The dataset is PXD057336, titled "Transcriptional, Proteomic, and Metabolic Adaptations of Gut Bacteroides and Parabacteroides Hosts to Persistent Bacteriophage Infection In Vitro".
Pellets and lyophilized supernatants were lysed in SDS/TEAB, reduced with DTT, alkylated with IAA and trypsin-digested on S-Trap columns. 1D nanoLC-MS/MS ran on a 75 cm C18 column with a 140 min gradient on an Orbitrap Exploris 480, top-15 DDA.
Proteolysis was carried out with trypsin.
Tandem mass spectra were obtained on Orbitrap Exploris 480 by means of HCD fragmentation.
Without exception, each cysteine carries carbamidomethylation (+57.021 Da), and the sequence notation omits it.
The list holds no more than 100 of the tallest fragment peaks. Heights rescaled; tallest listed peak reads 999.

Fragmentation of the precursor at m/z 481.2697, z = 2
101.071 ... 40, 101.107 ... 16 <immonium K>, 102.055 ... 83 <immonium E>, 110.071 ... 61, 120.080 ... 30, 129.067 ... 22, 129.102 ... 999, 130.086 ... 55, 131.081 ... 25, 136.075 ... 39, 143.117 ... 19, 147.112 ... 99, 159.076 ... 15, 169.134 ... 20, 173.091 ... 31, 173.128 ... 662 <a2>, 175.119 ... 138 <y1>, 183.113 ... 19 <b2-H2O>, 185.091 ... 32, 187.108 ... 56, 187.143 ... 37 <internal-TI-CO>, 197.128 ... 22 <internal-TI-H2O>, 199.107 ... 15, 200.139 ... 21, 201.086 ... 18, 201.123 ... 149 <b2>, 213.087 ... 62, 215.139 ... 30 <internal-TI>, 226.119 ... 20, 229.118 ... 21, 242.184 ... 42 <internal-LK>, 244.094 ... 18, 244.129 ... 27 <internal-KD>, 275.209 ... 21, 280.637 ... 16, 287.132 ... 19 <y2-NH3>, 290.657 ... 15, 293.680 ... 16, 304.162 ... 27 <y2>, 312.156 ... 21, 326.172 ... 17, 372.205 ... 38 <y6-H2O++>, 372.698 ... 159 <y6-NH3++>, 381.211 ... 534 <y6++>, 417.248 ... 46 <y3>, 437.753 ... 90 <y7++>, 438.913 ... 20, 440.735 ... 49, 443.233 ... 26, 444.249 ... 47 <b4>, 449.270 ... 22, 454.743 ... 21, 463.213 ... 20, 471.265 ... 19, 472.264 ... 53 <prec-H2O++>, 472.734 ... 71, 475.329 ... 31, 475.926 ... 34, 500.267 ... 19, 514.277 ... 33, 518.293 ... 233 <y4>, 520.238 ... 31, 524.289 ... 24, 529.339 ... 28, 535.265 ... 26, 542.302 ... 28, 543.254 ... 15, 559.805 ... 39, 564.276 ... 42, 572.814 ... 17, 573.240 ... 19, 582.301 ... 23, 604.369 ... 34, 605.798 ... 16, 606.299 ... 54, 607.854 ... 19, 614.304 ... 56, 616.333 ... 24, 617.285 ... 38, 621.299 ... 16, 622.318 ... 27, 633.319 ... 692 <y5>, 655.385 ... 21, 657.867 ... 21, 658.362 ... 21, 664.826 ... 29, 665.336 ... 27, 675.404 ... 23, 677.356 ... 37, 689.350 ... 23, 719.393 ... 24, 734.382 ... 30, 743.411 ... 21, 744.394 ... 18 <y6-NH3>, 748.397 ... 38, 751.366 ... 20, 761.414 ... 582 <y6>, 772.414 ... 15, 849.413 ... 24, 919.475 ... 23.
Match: SLKDTIER
Match probability: 0.99
Modifications: none; Calculated mass: 960.5240 Da; Mass error: +0.9 ppm; Intensity explained: 54%